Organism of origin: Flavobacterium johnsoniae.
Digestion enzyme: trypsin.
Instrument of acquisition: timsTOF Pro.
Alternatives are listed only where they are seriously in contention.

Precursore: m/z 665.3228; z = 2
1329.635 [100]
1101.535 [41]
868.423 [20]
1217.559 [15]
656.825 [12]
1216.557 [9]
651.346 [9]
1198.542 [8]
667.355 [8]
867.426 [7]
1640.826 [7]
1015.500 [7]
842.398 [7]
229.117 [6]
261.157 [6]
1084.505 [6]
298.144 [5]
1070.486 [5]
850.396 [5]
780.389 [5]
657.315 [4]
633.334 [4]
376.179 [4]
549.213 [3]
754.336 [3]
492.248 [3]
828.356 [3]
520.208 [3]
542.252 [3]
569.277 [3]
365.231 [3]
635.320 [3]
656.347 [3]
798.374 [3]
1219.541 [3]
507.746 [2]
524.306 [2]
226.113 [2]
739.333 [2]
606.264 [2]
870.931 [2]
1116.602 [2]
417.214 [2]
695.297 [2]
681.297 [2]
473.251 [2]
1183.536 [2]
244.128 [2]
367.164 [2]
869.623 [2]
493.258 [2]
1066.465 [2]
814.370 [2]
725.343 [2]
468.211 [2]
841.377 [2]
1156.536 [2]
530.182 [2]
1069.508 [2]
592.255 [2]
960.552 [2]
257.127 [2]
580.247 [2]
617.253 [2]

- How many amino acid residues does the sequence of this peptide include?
  Number of residues: 11.

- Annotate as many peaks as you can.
  261.157 → y2
376.179 → y3
651.346 → y5
780.389 → y6
867.426 → y7
507.746 → y8++
1101.535 → y9
1216.557 → y10
229.117 → b2
1183.536 → b10
244.128 → y2-NH3
633.334 → y5-H2O
850.396 → y7-NH3
1084.505 → y9-NH3
542.252 → y9-H2O++
1198.542 → y10-H2O
298.144 → b3-H2O
1329.635 → p
492.248 → internal SEFK

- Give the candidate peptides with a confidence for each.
  1. IDSFSEFKDNK	confident, 99%

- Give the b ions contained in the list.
  b2 and b10.

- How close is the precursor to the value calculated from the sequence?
  The error is +4.7 ppm, given a calculated m/z of 665.3197.